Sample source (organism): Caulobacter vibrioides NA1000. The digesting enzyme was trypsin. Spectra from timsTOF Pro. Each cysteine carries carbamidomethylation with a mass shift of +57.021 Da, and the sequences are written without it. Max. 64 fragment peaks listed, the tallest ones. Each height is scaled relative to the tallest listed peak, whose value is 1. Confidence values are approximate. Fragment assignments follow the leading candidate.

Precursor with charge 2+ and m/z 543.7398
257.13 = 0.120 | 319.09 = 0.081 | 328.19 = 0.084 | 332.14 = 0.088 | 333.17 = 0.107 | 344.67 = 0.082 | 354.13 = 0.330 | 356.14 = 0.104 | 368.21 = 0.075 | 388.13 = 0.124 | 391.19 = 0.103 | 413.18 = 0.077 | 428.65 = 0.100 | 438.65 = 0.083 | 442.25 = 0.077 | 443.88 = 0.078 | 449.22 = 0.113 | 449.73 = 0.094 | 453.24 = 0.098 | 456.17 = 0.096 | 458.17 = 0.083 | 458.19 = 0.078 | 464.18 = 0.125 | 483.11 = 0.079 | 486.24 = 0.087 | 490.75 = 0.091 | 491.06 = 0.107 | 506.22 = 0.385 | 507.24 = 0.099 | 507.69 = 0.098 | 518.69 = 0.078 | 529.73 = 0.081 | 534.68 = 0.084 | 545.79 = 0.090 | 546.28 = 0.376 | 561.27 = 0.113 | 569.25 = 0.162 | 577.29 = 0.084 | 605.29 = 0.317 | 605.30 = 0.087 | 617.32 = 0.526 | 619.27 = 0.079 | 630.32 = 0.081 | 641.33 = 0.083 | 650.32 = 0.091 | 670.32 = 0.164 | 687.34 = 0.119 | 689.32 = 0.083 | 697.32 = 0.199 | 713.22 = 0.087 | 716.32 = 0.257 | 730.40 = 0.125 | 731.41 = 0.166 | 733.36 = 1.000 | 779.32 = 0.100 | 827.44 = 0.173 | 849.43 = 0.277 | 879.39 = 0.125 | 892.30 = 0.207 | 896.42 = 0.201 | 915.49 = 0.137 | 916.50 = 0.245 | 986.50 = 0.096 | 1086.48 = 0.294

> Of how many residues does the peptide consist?
9 amino acid residues.

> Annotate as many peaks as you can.
354.13: y3, 391.19: b3, 464.18: y4-H2O, 506.22: b4, 577.29: a5, 605.29: b5, 716.32: b6-NH3, 733.36: b6, 879.39: b7-NH3, 896.42: b7

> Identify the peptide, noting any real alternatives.
FKDDVQYGD (95%)

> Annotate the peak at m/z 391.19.
m/z 391.19: b3, the first 3 residues (FKD), charge 1+.

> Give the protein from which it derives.
TonB dependent receptor (CCNA_03615, A0A0H3CDK2), residues 567 to 575.

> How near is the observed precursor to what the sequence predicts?
That is an error of -1.4 ppm, since the calculated m/z is 543.7406.

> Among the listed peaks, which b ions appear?
b3, b4, b5, b6 and b7.